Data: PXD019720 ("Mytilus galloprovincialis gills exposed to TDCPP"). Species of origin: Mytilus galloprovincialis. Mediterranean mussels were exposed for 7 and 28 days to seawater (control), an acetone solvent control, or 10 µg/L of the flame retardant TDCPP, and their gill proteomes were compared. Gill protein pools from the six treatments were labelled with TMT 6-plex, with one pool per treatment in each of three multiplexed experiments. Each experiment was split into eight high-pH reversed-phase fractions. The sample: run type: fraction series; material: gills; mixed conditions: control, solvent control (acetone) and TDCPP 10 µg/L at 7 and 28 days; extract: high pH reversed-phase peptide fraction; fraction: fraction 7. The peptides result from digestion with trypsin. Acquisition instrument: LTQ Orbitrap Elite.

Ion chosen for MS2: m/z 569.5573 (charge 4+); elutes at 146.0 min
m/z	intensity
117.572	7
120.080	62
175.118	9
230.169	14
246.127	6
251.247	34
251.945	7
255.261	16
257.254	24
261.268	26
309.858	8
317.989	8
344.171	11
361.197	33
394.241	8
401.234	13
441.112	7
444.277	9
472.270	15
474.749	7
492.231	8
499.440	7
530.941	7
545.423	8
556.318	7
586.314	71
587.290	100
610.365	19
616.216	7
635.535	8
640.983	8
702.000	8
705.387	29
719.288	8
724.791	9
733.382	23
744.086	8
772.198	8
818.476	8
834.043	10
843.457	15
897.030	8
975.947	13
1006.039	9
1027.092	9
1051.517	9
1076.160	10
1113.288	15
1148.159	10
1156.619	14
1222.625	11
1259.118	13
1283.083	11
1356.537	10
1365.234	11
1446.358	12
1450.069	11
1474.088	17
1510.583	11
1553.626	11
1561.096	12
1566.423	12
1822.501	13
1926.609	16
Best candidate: (+229.16)-GGGANFLC(+57.02)LPK(+229.16)DPEWR
Match probability: 0.99
Other possibilities: none in contention
Elemental formula: C97[13C]8H161N25[15N]2O27S | Error: +0.7 ppm | Explained intensity: 41% | Cleavages seen: 8 of 15 | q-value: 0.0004 | Residues whose order the peaks leave open: G1-G3, L7-L9, P10-D12, P13-E14
Annotated peaks: 175.118 y1, 361.197 y2, 587.290 y4, 1156.619 y7, 401.234 b3, 472.270 b4, 586.314 b5, 733.382 b6, 344.171 y2-NH3, 444.277 a4, 705.387 a6, 120.080 immonium F, 230.169 whole tag